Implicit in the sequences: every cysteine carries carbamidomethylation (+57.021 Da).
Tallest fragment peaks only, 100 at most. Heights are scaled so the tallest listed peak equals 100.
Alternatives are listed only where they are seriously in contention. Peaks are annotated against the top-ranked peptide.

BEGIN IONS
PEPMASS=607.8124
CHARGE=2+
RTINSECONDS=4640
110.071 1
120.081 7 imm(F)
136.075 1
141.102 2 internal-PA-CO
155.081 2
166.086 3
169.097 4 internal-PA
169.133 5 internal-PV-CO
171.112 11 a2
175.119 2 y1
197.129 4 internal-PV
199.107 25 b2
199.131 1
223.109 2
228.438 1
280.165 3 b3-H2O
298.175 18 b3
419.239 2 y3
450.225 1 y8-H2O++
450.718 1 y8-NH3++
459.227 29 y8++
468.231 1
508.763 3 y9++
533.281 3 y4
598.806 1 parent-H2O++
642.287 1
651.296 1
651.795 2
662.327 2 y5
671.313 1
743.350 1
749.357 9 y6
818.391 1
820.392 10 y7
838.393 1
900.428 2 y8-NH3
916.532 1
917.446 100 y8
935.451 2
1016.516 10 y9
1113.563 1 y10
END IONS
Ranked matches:
- TPVPASENPFR	0.99
Mods: none
Chemical formula: C54H83N15O17
Monoisotopic mass: 1213.6091 Da
Share of listed intensity explained: 91%
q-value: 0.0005
Measured neutral mass: 1213.610 Da
Peptide ends: one end was not made by the enzyme
Order not shown by the fragments: P9-F10

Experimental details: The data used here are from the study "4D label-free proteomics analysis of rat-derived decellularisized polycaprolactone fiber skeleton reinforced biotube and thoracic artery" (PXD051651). Sampled organism(s): Rattus norvegicus. Sample conditions: material: decellularized polycaprolactone fiber reinforced biotube. Cleaved with trypsin. Setup: Orbitrap Fusion, HCD.